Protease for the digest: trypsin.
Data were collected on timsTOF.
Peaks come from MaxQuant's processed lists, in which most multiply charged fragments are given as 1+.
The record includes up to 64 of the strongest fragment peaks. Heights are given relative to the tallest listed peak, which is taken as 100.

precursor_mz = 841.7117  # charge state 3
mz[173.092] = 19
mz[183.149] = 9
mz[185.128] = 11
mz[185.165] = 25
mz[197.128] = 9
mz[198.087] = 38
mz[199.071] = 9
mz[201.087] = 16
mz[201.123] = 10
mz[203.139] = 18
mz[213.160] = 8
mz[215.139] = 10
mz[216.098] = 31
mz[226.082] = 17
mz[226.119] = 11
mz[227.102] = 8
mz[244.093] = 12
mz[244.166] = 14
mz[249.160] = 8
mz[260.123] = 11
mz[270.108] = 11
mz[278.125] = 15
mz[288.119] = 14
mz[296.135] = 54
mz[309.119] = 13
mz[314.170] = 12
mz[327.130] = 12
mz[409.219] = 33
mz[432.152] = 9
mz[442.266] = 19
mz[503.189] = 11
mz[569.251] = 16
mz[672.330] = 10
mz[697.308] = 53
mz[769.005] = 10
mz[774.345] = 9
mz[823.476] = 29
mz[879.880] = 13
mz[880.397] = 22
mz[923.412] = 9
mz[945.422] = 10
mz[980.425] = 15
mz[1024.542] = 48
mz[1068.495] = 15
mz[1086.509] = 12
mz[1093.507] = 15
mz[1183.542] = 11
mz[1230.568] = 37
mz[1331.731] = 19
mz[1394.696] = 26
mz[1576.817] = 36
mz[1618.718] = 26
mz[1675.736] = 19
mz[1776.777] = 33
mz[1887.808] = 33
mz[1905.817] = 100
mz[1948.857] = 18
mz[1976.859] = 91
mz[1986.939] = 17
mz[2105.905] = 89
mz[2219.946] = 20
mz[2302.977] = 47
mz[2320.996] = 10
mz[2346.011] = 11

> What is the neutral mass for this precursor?
2522.113 Da, i.e. (m/z − 1.00728) × 3.

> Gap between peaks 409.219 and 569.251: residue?
The match is cysteine (C) with carbamidomethylation: gap 160.032, residue mass 160.031.

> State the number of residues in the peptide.
Residues: 23.

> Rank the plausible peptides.
- SAHLC[Carbamidomethyl]QPEGIHIC[Carbamidomethyl]DGTEAENTAI, probability 0.99

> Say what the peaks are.
203.139: y2 | 296.135: b3 | 409.219: b4 | 569.251: b5 | 697.308: b6 | 923.412: b8 | 980.425: b9 | 1093.507: b10 | 1230.568: b11 | 672.330: b12++ | 1618.718: b14 | 1675.736: b15 | 1776.777: b16 | 1905.817: b17 | 1976.859: b18 | 2105.905: b19 | 2219.946: b20 | 2320.996: b21 | 185.128: y2-H2O | 278.125: b3-H2O | 879.880: b16-H2O++ | 1887.808: b17-H2O | 2302.977: b21-H2O | 1948.857: a18 | 173.092: internal-TA | 198.087: internal-NT-H2O | 201.087: internal-EA | 216.098: internal-NT | 226.082: internal-EN-H2O | 226.119: internal-QP | 227.102: internal-PE | 244.093: internal-EN | 270.108: internal-GTE-H2O | 288.119: internal-GTE

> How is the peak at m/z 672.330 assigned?
That's b12++ at m/z 672.330, in other words the first 12 residues (SAHLCQPEGIHI), charge 2+.

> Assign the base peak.
That's b17 at m/z 1905.817, in other words the first 17 residues (SAHLCQPEGIHICDGTE), charge 1+.

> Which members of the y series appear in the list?
y2.

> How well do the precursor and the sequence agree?
Taking 841.7128 as the calculated m/z, the error equals -1.3 ppm.